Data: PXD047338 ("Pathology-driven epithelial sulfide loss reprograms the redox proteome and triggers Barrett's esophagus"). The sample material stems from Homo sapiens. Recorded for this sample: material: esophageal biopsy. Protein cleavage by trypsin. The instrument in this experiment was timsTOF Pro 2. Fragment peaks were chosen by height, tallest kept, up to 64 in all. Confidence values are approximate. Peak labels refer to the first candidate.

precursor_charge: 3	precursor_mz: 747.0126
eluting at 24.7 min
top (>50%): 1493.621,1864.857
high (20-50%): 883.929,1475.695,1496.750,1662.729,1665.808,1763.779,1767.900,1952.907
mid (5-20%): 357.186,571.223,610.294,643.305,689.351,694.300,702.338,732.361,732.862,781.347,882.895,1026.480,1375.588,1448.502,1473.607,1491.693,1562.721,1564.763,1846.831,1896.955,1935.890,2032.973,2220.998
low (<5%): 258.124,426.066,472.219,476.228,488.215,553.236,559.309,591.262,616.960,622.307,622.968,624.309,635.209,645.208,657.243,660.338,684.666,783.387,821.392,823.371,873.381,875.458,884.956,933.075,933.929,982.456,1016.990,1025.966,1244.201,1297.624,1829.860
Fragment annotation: [(781.347, "y15^2"), (1662.729, "y16"), (1763.779, "y17"), (982.456, "y19^2"), (1025.966, "y20^2"), (476.228, "b5"), (732.361, "y15-H3PO4^2"), (1564.763, "y16-H3PO4"), (1665.808, "y17-H3PO4"), (873.381, "y17-H2O^2"), (1846.831, "y18-H2O"), (883.929, "y18-H3PO4^2")]
Candidates:
* STSVTTTSSASVTTTS[+79.9663]NASGRR [20%]
* STSVTTTSSASVTTTSNAS[+79.9663]GRR [15%]
* STSVTTTSSAS[+79.9663]VTTTSNASGRR [10%]
* STSVTTTSSASVTTT[+79.9663]SNASGRR [10%]
The doubt is over which residue is modified.
Neutral mass: 2238.016 Da